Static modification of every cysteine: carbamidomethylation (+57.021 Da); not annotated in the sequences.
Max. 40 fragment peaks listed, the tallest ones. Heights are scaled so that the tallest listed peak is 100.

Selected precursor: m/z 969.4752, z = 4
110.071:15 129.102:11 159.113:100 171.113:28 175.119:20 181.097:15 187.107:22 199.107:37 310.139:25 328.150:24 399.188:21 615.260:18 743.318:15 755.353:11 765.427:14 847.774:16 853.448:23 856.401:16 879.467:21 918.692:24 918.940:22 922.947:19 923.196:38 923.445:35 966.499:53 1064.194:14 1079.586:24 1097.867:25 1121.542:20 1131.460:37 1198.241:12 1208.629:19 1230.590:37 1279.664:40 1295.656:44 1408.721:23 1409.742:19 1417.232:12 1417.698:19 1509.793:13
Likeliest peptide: SVPTEATDQICDPSVKENISGHTLSELSNTQTFLR (90%)
Modified residues: only the fixed ones; Monoisotopic mass: 3873.8691 Da; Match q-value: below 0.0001; Source protein: Sodium channel protein type 7 subunit alpha (Scn7a, B1AYL1); Protein's organism: Mus musculus; Neutral mass: 3873.872 Da
Peak labels: 175.119 is y1, 765.427 is y6, 879.467 is y7, 966.499 is y8, 1079.586 is y9, 1208.629 is y10, 1295.656 is y11, 1509.793 is y13, 1279.664 is y23^2, 853.448 is y23^3, 922.947 is y33^4, 187.107 is b2, 856.401 is b16-NH3^2, 159.113 is a2, 171.113 is int(PT-CO), 181.097 is int(PT-H2O), 199.107 is int(PT), 310.139 is int(PTE-H2O), 328.150 is int(PTE), 399.188 is int(PTEA), 615.260 is int(PTEATD), 110.071 is imm(H), 923.196 is y33^4 isotope, 923.445 is y33^4 2nd isotope

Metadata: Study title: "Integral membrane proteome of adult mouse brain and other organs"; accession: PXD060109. The sample is from Mus musculus. Experimental condition: genotype: wild type; material: lung; extract: integral membrane fraction (carbonate-extracted); time: adult. Proteins were cut into peptides with trypsin.